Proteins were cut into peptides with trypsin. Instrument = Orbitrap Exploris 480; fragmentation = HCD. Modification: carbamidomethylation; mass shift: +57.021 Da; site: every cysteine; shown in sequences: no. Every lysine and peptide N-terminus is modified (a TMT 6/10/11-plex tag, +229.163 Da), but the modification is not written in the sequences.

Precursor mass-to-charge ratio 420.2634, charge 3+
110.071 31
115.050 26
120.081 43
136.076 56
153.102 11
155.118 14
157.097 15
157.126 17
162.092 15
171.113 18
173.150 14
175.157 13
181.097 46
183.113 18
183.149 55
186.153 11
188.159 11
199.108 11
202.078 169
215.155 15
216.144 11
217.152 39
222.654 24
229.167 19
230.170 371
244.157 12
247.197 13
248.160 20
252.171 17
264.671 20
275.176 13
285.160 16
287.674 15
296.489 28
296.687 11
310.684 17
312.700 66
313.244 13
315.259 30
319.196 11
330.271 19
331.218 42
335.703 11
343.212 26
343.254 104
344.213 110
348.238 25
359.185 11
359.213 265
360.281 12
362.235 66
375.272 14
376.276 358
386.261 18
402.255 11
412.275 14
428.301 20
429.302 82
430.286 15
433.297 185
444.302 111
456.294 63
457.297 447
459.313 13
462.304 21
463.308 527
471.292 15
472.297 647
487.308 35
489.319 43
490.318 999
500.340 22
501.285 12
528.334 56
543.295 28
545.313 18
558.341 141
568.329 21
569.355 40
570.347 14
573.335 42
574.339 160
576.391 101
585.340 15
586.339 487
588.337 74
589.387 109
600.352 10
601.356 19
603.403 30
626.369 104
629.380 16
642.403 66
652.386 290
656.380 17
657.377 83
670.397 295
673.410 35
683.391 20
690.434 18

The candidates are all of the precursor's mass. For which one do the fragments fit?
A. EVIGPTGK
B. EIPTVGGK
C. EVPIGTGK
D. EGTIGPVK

B, sequence EIPTVGGK. The number of matched b and y ions is 4 for A, 10 for B, 4 for C and 2 for D.

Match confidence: 99%
Labelled peaks:
376.276  y1+
433.297  y2+
217.152  y2++
490.318  y3+
589.387  y4+
690.434  y5+
359.213  b1+
472.297  b2+
569.355  b3+
670.397  b4+
673.410  y5-NH3+
652.386  b4-H2O+
331.218  a1+
444.302  a2+
642.403  a4+
115.050  int(GG)
157.097  int(VG)
171.113  int(PT-CO)
181.097  int(PT-H2O)
199.108  int(PT)
230.170  intact tag